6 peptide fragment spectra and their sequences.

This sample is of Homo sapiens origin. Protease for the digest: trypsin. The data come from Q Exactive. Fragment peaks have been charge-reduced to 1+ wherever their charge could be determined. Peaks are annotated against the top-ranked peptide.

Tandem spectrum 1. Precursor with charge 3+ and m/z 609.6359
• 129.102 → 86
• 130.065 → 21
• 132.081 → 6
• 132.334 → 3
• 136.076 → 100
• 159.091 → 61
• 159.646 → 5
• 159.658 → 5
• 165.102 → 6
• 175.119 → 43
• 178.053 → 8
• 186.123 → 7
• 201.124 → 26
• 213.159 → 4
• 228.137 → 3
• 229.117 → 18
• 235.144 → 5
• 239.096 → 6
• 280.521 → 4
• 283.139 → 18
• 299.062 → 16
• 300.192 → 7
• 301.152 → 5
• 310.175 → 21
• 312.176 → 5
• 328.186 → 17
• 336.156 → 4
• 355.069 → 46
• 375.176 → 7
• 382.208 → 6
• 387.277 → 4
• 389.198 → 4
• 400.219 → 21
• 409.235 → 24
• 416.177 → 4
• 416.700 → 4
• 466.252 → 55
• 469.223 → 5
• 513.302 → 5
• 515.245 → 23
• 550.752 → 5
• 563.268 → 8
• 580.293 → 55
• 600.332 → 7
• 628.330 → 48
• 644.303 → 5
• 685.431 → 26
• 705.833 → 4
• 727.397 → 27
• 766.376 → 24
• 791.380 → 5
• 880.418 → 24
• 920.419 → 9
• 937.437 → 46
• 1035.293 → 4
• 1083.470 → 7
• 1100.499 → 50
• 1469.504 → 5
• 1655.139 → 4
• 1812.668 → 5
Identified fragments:
y(1): 175.119
y(2): 312.176
y(3): 409.235
y(4): 466.252
y(5): 580.293
y(6): 766.376
y(7): 880.418
y(8): 937.437
y(8)++: 469.223
y(9): 1100.499
y(9)++: 550.752
b(3): 301.152
b(4): 400.219
b(5): 515.245
b(6): 628.330
b(7): 727.397
y(5)-NH3: 563.268
y(6)-NH3++: 375.176
y(8)-NH3: 920.419
y(9)-NH3: 1083.470
y(12)-NH3++: 705.833
b(3)-H2O: 283.139
b(4)-H2O: 382.208
a(6): 600.332
GK internal: 186.123
DI-CO internal: 201.124
IV internal: 213.159
DI internal: 229.117
VDI internal: 328.186
Y immonium: 136.076
W immonium: 159.091
Peptide call: DGKVDIVYGNWNGPHR
Posterior probability: 99%
Modifications: none | Explained intensity: 70% | Bonds covered: 13 of 15 | Protein's organism: Homo sapiens | Observed mass: 1825.886 Da | Residues whose order the peaks leave open: D1-K3

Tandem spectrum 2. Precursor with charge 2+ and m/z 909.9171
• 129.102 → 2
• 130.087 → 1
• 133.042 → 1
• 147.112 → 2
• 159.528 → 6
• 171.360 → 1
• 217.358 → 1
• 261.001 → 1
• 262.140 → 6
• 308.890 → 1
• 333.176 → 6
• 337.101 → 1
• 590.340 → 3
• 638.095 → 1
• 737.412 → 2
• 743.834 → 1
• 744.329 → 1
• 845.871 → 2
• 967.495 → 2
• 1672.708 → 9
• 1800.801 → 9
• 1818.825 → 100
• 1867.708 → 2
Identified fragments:
y(1): 147.112
y(2): 262.140
y(3): 333.176
b(5): 590.340
b(6): 737.412
b(8): 967.495
b(12)++: 743.834
b(14): 1672.708
y(1)-H2O: 129.102
y(1)-NH3: 130.087
precursor: 1818.825
C(cam) immonium: 133.042
Peptide call: RYKAAFTEC[+57.0215]C[+57.0215]QAADK
Posterior probability: 90%
Modifications: carbamidomethylation on C9 and carbamidomethylation on C10 | Explained intensity: 83% | Bonds covered: 6 of 14 | Protein's organism: Homo sapiens | Observed mass: 1817.820 Da | Residues whose order the peaks leave open: R1-A5, T7-E8, C9-A12

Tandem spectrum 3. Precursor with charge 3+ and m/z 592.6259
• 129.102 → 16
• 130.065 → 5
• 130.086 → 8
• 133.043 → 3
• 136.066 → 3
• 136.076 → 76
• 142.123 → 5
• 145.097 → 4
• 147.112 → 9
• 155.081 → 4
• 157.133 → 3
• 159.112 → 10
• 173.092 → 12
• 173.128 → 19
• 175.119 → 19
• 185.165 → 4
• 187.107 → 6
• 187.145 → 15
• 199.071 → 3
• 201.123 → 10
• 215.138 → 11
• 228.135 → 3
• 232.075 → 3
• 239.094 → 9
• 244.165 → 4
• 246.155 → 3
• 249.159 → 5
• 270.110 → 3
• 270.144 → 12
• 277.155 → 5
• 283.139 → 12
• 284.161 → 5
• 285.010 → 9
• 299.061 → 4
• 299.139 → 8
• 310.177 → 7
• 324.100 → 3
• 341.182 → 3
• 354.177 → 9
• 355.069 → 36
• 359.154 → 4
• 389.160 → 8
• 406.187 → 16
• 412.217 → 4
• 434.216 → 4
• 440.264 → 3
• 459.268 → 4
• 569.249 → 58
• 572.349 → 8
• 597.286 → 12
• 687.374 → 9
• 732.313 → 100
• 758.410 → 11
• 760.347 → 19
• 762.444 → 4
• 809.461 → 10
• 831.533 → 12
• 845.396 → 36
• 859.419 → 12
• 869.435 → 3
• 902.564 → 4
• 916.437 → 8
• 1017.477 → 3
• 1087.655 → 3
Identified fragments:
y(1): 175.119
y(2): 246.155
y(3): 406.187
y(4): 569.249
y(5): 732.313
b(2): 201.123
y(3)-NH3: 389.160
b(3)-H2O: 270.144
a(2): 173.128
TA-CO internal: 145.097
TA-H2O internal: 155.081
SV-CO internal: 159.112
TA internal: 173.092
SV internal: 187.107
C[+57.0215]A internal: 232.075
YC[+57.0215] internal: 324.100
C(cam) immonium: 133.043
Y immonium: 136.076
Peptide call: LSSVTAVDTAVYYC[+57.0215]AR
Posterior probability: 90%
Modifications: carbamidomethylation on C14 | Explained intensity: 49% | Bonds covered: 6 of 15 | Protein's organism: Homo sapiens | Observed mass: 1774.856 Da | Residues whose order the peaks leave open: L1-S2, S3-V11

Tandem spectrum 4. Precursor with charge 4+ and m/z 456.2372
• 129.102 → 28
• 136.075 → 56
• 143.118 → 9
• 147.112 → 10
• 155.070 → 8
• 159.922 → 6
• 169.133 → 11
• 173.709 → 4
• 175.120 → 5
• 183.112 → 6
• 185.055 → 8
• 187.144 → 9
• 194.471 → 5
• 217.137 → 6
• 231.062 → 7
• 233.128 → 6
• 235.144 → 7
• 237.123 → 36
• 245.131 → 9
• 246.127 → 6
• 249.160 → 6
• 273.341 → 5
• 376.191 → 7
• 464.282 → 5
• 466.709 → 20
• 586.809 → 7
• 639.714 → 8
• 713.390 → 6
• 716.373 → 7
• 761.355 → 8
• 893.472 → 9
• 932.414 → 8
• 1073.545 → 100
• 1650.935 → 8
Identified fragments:
y(1): 175.120
y(3): 376.191
y(7): 716.373
y(10): 1073.545
y(11)++: 586.809
b(2): 245.131
a(2): 217.137
Y immonium: 136.075
Peptide call: LMIYEVSNRPSGVSNR
Posterior probability: 90%
Modifications: none | Explained intensity: 44% | Bonds covered: 6 of 15 | Protein's organism: Homo sapiens | Observed mass: 1820.920 Da | Residues whose order the peaks leave open: L1-M2, I3-E5, S7-R9, P10-V13, S14-N15

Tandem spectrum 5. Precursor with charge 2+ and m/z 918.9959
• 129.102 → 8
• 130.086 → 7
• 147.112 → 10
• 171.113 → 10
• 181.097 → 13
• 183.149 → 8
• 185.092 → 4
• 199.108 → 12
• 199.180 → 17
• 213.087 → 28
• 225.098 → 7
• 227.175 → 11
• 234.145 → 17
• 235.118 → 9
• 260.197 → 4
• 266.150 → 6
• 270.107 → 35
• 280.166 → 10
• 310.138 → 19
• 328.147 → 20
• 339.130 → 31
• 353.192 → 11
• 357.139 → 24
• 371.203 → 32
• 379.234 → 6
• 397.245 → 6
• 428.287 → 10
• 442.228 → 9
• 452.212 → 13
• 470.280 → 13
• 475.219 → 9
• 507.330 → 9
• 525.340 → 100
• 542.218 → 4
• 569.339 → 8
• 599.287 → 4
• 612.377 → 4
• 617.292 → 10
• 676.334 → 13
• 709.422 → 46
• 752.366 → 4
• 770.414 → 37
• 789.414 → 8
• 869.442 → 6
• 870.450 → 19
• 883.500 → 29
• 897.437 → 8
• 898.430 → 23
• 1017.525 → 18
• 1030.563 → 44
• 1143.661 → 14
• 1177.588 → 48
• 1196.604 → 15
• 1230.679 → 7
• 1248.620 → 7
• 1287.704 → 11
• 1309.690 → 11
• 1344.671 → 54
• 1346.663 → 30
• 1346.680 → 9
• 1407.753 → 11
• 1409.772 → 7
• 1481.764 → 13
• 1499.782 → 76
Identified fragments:
y(1): 147.112
y(2): 234.145
y(3): 371.203
y(5): 569.339
y(7): 770.414
y(8): 883.500
y(9): 1030.563
y(10): 1143.661
y(11): 1230.679
y(12): 1287.704
y(14): 1499.782
y(1)-H2O: 129.102
y(1)-NH3: 130.086
y(3)-H2O: 353.192
y(14)-H2O: 1481.764
b(7)-H2O: 676.334
b(8)-H2O: 789.414
PDG internal: 270.107
PDGS internal: 357.139
PDGSLF internal: 617.292
Peptide call: [-17.0265]-QLLPDGSLFISNVVHSK
Posterior probability: 99%
Modifications: cyclisation to pyroglutamate on the N-terminus | Explained intensity: 37% | Bonds covered: 11 of 16 | Protein's organism: Homo sapiens | Observed mass: 1835.977 Da | Residues whose order the peaks leave open: Q1-L3, P4-D5, S11-N12

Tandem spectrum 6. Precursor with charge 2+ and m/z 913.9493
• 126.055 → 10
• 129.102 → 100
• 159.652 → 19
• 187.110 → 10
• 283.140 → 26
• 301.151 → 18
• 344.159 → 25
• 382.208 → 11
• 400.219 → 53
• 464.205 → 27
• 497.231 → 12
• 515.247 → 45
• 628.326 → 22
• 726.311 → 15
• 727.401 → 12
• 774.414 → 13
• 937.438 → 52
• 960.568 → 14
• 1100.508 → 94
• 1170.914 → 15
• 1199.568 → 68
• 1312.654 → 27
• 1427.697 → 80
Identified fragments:
y(8): 937.438
y(9): 1100.508
y(10): 1199.568
y(11): 1312.654
y(12): 1427.697
b(3): 301.151
b(4): 400.219
b(5): 515.247
b(6): 628.326
b(7): 727.401
b(3)-H2O: 283.140
b(4)-H2O: 382.208
b(5)-H2O: 497.231
Peptide call: DGKVDIVYGNWNGPHR
Posterior probability: 90%
Modifications: none | Explained intensity: 68% | Bonds covered: 6 of 15 | Protein's organism: Homo sapiens | Observed mass: 1825.884 Da | Residues whose order the peaks leave open: D1-K3, G9-R16